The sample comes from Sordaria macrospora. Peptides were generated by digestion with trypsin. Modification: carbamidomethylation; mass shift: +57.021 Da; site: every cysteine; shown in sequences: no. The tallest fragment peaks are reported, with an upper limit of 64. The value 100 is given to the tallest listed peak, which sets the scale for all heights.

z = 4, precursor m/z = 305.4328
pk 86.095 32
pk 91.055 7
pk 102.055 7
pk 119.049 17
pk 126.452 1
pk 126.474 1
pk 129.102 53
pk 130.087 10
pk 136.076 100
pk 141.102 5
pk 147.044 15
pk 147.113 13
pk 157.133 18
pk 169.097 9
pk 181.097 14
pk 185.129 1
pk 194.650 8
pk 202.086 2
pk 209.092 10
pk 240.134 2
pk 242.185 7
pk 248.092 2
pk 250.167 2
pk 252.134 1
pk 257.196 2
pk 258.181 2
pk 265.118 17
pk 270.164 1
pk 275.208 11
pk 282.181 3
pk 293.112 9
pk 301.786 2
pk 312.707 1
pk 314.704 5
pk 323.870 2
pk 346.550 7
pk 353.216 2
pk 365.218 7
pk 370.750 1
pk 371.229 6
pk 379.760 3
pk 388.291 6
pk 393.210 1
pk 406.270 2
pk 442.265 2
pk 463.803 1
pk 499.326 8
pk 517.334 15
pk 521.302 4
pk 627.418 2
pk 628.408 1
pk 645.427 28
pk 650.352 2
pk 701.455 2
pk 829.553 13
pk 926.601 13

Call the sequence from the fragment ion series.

Given a precursor m/z of 305.4328 and a charge of 4+, the neutral mass equals 1217.702 Da.

Starting from water plus a proton (19.018), the y series reads from the C-terminus:
y1 147.113: +128.095 = K
y2 275.208: +128.095 = K
y3 388.291: +113.083 = L/I
y4 517.334: +129.043 = E
y5 645.427: +128.093 = K
y7 829.553: +184.126 = a gap that could be A + L/I
y8 926.601: +97.048 = P
How far from the last y ion to MH+? 292.11 = a gap that could be E + Y

Reading, N- to C-terminus: [292.11]P[184.126]KELKK (unresolved stretches are given as masses). Each L may be isoleucine.

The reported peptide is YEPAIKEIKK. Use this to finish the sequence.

292.11 = YE (calculated 292.106)
184.126 = AI (calculated 184.121)
The peptide's calculated mass is 1217.702 Da.

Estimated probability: 0.99
Labelled peaks: {"y1 +K": 147.113, "y2 +K": 275.208, "y3 +I": 388.291, "y3++": 194.650, "y4 +E": 517.334, "y5 +K": 645.427, "y6++ +I": 379.760, "y7 +A": 829.553, "y8 +P": 926.601, "y8++": 463.803, "b2 +YE": 293.112, "y1-H2O": 129.102, "y1-NH3": 130.087, "y2-H2O": 257.196, "y2-NH3": 258.181, "y4-H2O": 499.326, "y4-H2O++": 250.167, "y5-H2O": 627.418, "y5-NH3": 628.408, "y5-NH3++": 314.704, "y6-H2O++": 370.750, "y7-H2O++": 406.270, "a2": 265.118, "internal PA-CO": 141.102, "internal AI-CO": 157.133, "internal PA": 169.097, "internal AI": 185.129, "internal IK": 242.185, "internal PAI": 282.181, "internal IKE-H2O": 353.216, "internal IKE": 371.229, "internal AIKE": 442.265, "imm. L/I": 86.095, "imm. E": 102.055, "imm. Y": 136.076}